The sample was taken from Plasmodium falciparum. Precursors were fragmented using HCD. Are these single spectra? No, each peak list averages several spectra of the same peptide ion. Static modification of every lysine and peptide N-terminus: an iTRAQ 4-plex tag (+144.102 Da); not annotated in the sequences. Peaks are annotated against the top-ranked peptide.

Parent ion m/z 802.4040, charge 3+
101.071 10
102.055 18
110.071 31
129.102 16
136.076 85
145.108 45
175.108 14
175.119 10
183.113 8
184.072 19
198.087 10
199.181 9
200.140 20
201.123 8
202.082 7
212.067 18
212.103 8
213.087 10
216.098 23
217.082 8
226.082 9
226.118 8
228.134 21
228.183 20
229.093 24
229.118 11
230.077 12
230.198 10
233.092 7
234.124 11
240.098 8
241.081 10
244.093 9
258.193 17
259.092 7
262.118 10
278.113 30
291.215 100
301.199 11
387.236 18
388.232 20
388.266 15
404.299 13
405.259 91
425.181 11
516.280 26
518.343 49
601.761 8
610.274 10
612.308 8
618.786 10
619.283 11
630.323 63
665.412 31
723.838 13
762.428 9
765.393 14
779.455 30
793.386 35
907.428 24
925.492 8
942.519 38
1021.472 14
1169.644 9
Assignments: 291.215 -> y1 | 405.259 -> y2 | 518.343 -> y3 | 665.412 -> y4 | 779.455 -> y5 | 942.519 -> y6 | 1169.644 -> y8 | 258.193 -> b1 | 387.236 -> b2 | 516.280 -> b3 | 630.323 -> b4 | 793.386 -> b5 | 907.428 -> b6 | 1021.472 -> b7 | 388.232 -> y2-NH3 | 762.428 -> y5-NH3 | 925.492 -> y6-NH3 | 612.308 -> b4-H2O | 230.198 -> a1 | 765.393 -> a5 | 198.087 -> internal NT-H2O | 200.140 -> internal NI-CO | 216.098 -> internal NT | 226.082 -> internal EN-H2O | 228.134 -> internal NI | 229.093 -> internal NN | 234.124 -> internal NF-CO | 241.081 -> internal EE-H2O | 244.093 -> internal EN | 259.092 -> internal EE | 262.118 -> internal NF | 278.113 -> internal NY | 425.181 -> internal YNF | 102.055 -> immonium E | 136.076 -> immonium Y | 145.108 -> tag ion
Shortlist:
#1 LEENYNNNTNIYNFINK (99%)
Chemical formula: C101[13C]6H161N27[15N]2O34; Theoretical neutral mass: 2404.1903 Da; Intensity explained: 74%; Taxon: Plasmodium falciparum; Order taken from the database: N8-T9, N10-I11